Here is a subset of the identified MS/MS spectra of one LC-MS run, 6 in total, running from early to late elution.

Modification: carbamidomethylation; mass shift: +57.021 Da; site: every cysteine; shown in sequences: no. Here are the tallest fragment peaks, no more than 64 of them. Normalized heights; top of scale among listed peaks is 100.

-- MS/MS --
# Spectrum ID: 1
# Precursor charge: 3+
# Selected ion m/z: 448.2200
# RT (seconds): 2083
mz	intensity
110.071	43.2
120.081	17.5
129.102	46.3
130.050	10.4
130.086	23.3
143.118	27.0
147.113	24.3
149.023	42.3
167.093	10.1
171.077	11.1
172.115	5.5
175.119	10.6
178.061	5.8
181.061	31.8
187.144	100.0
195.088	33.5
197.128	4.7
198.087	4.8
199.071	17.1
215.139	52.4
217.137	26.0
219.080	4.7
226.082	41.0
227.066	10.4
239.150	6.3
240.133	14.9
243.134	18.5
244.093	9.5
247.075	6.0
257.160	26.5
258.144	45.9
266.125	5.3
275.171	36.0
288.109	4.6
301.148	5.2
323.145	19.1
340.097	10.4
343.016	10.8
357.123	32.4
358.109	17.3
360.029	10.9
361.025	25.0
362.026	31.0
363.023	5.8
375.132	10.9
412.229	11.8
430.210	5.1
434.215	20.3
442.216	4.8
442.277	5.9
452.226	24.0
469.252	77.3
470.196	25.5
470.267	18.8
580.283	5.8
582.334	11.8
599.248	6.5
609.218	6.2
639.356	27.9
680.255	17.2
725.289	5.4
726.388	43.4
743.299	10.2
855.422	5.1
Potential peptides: {"QDMLESGLGHQK": "secure, 99%"}
PTMs: none
Bonds covered: 10 of 11
Protein's organism: Homo sapiens
Stretches of unproven order: Q1-D2
Fragment annotation: imm H (110.071), y1-H2O+ (129.102), y1-NH3+ (130.086), y1+ (147.113), int(GH-CO) (167.093), int(GH) (195.088), int(LE-CO) (215.139), int(DM-CO) (219.080), b2-H2O+ (226.082), b2-NH3+ (227.066), int(LE) (243.134), b2+ (244.093), int(DM) (247.075), y2-H2O+ (257.160), y2-NH3+ (258.144), int(HQ) (266.125), y2+ (275.171), int(GHQ) (323.145), b3-H2O+ (357.123), b3-NH3+ (358.109), b3+ (375.132), y3+ (412.229), precursor-H2O+++ (442.216), y4-NH3+ (452.226), y4+ (469.252), y5+ (582.334), b5-H2O+ (599.248), y6+ (639.356), y7+ (726.388), b7-H2O+ (743.299), y8+ (855.422)

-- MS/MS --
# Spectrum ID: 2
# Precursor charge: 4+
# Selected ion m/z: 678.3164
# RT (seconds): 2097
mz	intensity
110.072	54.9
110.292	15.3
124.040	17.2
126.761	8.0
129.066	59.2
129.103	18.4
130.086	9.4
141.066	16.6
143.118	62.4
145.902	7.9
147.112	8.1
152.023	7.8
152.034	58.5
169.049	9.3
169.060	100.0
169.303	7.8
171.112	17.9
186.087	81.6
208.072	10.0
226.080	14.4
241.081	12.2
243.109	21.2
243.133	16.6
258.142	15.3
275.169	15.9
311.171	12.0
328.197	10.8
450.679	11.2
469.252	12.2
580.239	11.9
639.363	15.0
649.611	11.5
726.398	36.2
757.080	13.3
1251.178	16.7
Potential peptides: {"GQGLEEADTSHSRQDMLESGLGHQK": "probable, 90%"}
PTMs: none
Bonds covered: 7 of 24
Protein's organism: Homo sapiens
Stretches of unproven order: G1-Q2, L4-E18, G20-L21, G22-H23
Fragment annotation: imm H (110.072), y1-H2O+ (129.103), y1-NH3+ (130.086), int(GL-CO) (143.118), y1+ (147.112), b2-NH3+ (169.060), int(GL) (171.112), b2+ (186.087), b3-NH3+ (226.080), b3+ (243.109), int(LE) (243.133), y2-NH3+ (258.142), y2+ (275.169), y4+ (469.252), y6+ (639.363), y7+ (726.398)

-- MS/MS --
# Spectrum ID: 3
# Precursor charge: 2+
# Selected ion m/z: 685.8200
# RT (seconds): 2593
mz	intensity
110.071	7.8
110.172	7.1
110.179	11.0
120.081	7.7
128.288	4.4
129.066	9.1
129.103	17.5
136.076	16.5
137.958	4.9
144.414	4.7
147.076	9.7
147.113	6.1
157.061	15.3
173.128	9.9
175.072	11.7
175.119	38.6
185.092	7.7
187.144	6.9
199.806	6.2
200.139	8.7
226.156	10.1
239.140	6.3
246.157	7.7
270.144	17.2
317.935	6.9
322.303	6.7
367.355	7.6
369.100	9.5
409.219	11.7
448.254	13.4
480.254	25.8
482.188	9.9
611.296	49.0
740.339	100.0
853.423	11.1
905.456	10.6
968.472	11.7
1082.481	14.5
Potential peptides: {"SSLDNIEMAYAR selected as M+1": "probable, 90%"}
PTMs: none
Bonds covered: 8 of 11
Protein's organism: Homo sapiens
Stretches of unproven order: L3-N5
Fragment annotation: imm Y (136.076), a2+ (147.076), b2-H2O+ (157.061), b2+ (175.072), y1+ (175.119), y2+ (246.157), b3-H2O+ (270.144), y3+ (409.219), y4+ (480.254), y5+ (611.296), y6+ (740.339), y7+ (853.423)

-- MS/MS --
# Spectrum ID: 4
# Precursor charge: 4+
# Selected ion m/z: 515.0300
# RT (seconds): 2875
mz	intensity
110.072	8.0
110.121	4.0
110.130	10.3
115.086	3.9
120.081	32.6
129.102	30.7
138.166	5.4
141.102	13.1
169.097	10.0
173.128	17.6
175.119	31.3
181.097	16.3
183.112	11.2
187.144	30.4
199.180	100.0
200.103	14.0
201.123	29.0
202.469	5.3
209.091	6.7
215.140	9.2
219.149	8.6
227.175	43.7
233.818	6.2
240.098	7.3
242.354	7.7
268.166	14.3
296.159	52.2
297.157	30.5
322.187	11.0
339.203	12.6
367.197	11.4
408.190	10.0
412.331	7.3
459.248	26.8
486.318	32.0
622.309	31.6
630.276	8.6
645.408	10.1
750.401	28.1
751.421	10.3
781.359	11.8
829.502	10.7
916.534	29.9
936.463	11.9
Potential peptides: {"LLEPAQVQQLADKYHFR selected as M+1": "probable, 90%"}
PTMs: none
Bonds covered: 7 of 16
Protein's organism: Homo sapiens
Stretches of unproven order: E3-L10, A11-D12
Fragment annotation: imm H (110.072), imm F (120.081), int(PA-CO) (141.102), int(PA) (169.097), y1+ (175.119), a2+ (199.180), int(AQ) (200.103), b2+ (227.175), int(PAQ) (297.157), y2+ (322.187), y3+ (459.248), y4+ (622.309), y5+ (750.401), y7+ (936.463)

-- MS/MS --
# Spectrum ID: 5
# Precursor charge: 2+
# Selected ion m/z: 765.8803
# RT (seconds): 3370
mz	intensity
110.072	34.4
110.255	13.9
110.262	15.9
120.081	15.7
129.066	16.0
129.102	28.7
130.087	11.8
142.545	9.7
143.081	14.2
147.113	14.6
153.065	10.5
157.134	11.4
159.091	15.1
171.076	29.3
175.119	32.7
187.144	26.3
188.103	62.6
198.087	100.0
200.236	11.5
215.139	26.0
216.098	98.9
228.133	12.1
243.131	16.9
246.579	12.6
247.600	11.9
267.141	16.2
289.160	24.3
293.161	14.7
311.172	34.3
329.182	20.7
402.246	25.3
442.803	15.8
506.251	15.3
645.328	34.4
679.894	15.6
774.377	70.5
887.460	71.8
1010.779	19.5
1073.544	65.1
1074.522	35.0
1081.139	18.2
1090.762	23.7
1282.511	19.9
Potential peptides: {"NTIQ(+0.98)WLENELNR": "secure, 98%"}
PTMs: deamidation on Q4
Bonds covered: 9 of 11
Protein's organism: Homo sapiens
Stretches of unproven order: N1-T2, N8-E9
Fragment annotation: imm W (159.091), y1+ (175.119), int(TI-CO) (187.144), a2+ (188.103), b2-H2O+ (198.087), int(TI) (215.139), b2+ (216.098), int(LN) (228.133), y2+ (289.160), b3-H2O+ (311.172), b3+ (329.182), y3+ (402.246), y5+ (645.328), y6+ (774.377), y7+ (887.460), y8+ (1073.544)

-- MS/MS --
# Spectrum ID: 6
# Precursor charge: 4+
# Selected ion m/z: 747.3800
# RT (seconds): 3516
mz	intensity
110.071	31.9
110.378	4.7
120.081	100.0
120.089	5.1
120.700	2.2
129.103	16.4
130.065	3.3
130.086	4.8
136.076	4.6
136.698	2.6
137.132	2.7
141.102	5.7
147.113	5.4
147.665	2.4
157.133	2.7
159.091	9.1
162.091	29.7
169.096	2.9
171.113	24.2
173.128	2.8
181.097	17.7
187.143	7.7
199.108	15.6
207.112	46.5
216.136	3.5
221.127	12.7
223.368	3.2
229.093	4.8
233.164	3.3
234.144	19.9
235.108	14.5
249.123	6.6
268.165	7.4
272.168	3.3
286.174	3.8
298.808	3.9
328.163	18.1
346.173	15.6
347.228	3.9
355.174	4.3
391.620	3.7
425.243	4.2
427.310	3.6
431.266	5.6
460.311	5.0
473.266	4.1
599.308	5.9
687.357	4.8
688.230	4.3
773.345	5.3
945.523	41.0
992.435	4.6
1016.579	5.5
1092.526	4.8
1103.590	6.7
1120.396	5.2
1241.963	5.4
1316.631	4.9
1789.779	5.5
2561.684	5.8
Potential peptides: {"FSPTFINNVISHTGTEHSAPAWMLLSK selected as M+1": "probable, 90%"}
PTMs: none
Bonds covered: 7 of 26
Protein's organism: Homo sapiens
Stretches of unproven order: F1-S2, P3-H17, S18-A19, P20-M23
Fragment annotation: imm H (110.071), imm F (120.081), y1-H2O+ (129.103), y1-NH3+ (130.086), int(AP-CO) (141.102), y1+ (147.113), imm W (159.091), int(AP) (169.096), int(PT-CO) (171.113), int(PT-H2O) (181.097), int(PT) (199.108), a2+ (207.112), y2-H2O+ (216.136), int(TF-CO) (221.127), int(NN) (229.093), y2+ (234.144), b2+ (235.108), int(TF) (249.123), int(NNV) (328.163), int(PTF) (346.173), y3+ (347.228), int(PAW) (355.174), y4+ (460.311), y8++ (473.266), y8+ (945.523), y10+ (1103.590)

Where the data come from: The sample derives from Homo sapiens. Peptides were generated by digestion with trypsin. Fragmentation mode: HCD.